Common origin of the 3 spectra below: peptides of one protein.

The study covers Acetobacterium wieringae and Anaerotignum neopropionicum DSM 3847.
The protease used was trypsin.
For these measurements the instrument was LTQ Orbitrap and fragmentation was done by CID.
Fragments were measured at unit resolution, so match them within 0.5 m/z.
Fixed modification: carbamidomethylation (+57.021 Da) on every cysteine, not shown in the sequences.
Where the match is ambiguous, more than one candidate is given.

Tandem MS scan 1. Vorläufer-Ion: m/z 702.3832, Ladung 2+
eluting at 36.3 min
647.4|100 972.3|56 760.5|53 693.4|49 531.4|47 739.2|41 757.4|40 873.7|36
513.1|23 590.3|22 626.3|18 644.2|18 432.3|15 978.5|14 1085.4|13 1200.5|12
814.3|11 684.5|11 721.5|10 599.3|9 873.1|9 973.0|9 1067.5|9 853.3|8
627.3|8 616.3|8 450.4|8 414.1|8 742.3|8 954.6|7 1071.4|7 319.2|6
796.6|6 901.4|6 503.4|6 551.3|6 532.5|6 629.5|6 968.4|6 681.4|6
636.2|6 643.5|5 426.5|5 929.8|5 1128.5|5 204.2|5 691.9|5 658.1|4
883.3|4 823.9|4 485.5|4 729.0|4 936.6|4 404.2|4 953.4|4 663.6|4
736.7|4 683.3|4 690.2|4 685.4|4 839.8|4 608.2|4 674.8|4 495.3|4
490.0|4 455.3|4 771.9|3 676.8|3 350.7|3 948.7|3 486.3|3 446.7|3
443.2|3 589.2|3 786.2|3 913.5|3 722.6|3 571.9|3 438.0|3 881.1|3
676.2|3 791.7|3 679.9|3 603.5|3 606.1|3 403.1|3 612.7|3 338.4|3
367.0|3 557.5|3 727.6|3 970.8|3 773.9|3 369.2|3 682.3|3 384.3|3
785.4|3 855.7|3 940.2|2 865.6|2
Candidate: MGSGVVLLGSALDGK
Estimated confidence: 99%
Annotation: y2 (204.2), y3 (319.2), y6 (590.3), y7 (647.4), y8 (760.5), y9 (873.7), b6 (531.4), b7 (644.2), b8 (757.4), b9 (814.3), b10 (901.4), b12 (1085.4), b13 (1200.5), y5-NH3 (486.3), y13-H2O++ (599.3), b6-H2O (513.1), b7-H2O (626.3), b12-H2O (1067.5), a5 (404.2), y4 or b5 (432.3), y10 or b11 (972.3), precursor-H2O++ (693.4), b6 iso1 (532.5), b7-H2O iso1 (627.3)

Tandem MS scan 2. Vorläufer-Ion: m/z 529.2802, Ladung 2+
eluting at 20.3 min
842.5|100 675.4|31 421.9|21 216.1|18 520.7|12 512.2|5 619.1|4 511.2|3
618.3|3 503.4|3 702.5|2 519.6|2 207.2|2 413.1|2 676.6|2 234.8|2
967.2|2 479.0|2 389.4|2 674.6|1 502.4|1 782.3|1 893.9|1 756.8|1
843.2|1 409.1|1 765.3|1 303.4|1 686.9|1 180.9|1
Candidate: TNPDQLLEK
Estimated confidence: 99%
Annotation: y7 (842.5), y7++ (421.9), b2 (216.1)

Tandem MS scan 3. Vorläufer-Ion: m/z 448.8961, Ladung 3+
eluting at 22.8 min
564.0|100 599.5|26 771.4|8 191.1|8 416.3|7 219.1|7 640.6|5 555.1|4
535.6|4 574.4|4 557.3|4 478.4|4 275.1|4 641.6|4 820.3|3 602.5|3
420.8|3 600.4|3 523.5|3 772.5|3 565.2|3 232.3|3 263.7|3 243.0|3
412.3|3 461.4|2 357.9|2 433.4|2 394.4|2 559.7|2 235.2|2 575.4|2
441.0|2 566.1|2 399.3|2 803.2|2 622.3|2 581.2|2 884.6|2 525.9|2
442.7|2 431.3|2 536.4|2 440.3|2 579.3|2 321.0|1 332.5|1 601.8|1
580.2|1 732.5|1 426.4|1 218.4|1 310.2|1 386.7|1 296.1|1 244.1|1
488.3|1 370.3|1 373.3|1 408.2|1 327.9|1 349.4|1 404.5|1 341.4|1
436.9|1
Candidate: FAGNAIMDIHQK
Estimated confidence: 99%
Annotation: y2 (275.1), y3 (412.3), y6 (771.4), y8++ (478.4), y10++ (564.0), y11++ (599.5), b2 (219.1), b5 (461.4), b6 (574.4), b8 (820.3), a2 (191.1), y6 iso1 (772.5)

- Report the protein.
  Alanine--tRNA ligase (alaS, A0ABY6HCI4, Acetobacterium wieringae).

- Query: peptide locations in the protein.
  TNPDQLLEK (725-733), FAGNAIMDIHQK (755-766), MGSGVVLLGSALDGK (799-813).

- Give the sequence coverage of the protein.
  They cover 36 of 879 residues (4%).